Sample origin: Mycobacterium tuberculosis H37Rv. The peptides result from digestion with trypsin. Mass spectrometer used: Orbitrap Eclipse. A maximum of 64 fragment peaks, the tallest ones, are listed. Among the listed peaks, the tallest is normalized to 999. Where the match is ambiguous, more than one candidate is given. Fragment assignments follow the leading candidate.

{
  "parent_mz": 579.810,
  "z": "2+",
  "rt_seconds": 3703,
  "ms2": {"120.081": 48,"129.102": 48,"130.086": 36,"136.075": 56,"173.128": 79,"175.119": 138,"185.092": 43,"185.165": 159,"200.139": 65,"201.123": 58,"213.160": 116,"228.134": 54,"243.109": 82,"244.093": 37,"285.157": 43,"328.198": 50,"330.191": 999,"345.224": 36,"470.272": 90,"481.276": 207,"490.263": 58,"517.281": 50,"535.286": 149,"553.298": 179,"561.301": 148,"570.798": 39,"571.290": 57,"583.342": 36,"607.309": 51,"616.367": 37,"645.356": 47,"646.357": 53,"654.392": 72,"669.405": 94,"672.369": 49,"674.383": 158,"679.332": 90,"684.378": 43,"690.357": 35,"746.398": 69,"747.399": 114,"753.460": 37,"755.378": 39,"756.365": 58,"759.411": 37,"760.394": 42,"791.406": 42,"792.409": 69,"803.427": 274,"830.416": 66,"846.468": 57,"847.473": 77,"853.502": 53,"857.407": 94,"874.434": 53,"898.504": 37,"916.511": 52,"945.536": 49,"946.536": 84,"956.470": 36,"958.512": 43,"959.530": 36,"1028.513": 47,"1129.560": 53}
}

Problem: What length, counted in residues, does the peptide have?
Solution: 11 residues.

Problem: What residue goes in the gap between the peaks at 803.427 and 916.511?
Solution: That is a gap of 113.084, so it matches leucine or isoleucine (L/I) (residue mass 113.084).

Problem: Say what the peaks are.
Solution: {"175.12": "y1+", "490.26": "y4+", "561.30": "y5+", "674.38": "y6+", "803.43": "y7+", "916.51": "y8+", "243.11": "b3+", "898.50": "y8-H2O+"}

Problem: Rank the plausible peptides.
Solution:
1. GANIEIAVTDR - 0.99